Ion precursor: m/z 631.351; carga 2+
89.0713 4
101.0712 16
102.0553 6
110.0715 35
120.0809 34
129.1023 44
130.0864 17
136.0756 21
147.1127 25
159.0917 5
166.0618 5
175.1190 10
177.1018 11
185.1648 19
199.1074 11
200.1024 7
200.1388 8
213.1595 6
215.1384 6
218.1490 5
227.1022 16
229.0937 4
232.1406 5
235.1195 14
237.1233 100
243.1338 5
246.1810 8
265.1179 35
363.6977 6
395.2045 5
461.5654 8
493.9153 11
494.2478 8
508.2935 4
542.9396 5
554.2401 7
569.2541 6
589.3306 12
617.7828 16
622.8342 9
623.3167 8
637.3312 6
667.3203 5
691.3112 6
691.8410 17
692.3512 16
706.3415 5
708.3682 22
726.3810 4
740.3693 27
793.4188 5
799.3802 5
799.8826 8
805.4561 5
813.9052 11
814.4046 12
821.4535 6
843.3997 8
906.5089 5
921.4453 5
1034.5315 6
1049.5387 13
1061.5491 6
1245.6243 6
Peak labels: 102.0553 (immonium E), 136.0756 (immonium Y), 175.1190 (y1), 185.1648 (a2), 213.1595 (b2), 232.1406 (y2), 395.2045 (y3), 508.2935 (y4), 622.8342 (precursor-NH3++), 637.3312 (y5), 708.3682 (y6), 821.4535 (y7), 1049.5387 (y9)
Interpretation: LVNNLAEIYGR (confident, 99%)
Monoisotopic mass: 1260.6826 Da | Explained intensity: 16% | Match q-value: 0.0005 | Neutral mass: 1260.687 Da | Peptide ends: one end was not made by the enzyme | Residues whose order the peaks leave open: L1-V2

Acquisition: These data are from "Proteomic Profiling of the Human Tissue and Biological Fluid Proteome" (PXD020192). Species of origin: Homo sapiens. Conditions of this sample: material: frontal cortex; clinical group: normal. Proteolysis was carried out with trypsin. Instrument: Q Exactive HF (fragmentation by HCD).